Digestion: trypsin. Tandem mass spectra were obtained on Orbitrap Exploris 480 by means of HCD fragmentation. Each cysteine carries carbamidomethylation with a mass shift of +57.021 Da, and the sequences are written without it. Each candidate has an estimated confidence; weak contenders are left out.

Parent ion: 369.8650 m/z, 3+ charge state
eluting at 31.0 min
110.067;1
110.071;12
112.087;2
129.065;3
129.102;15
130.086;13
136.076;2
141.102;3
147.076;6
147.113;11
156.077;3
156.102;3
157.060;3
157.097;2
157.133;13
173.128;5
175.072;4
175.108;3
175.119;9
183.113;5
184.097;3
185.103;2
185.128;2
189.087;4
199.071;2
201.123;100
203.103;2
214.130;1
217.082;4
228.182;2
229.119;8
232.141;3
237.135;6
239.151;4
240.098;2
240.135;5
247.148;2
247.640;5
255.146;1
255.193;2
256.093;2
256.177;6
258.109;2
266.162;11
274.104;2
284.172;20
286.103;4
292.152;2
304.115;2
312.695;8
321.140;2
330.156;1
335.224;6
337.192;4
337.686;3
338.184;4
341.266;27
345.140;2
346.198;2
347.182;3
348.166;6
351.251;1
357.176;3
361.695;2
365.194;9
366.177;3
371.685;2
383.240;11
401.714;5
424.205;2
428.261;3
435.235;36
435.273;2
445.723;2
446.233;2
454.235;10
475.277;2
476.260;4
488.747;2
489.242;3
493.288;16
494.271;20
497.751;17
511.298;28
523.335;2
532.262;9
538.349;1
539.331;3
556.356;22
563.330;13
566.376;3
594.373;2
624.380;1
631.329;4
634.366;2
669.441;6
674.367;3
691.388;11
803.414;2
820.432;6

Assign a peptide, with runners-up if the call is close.
ISSEQKPYR
Confidence: high
Close rivals: none

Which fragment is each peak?
175.119 [y1+]; 338.184 [y2+]; 435.235 [y3+]; 563.330 [y4+]; 691.388 [y5+]; 346.198 [y5++]; 820.432 [y6+]; 454.235 [y7++]; 497.751 [y8++]; 201.123 [b2+]; 674.367 [y5-NH3+]; 337.686 [y5-NH3++]; 401.714 [y6-H2O++]; 445.723 [y7-NH3++]; 488.747 [y8-H2O++]; 489.242 [y8-NH3++]; 183.113 [b2-H2O+]; 173.128 [a2+]; 286.103 [int SSE-H2O]; 304.115 [int SSE]; 345.140 [int SEQ]; 112.087 [imm. R-NH3]; 136.076 [imm. Y]

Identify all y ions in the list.
y1, y2, y3, y4, y5, y6, y7 and y8.

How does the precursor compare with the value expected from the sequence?
We calculate m/z 369.8646, so the error is +1.0 ppm.

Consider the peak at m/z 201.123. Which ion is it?
The ion at m/z 201.123 is b2+, corresponding to the first 2 residues (IS), charge 1+.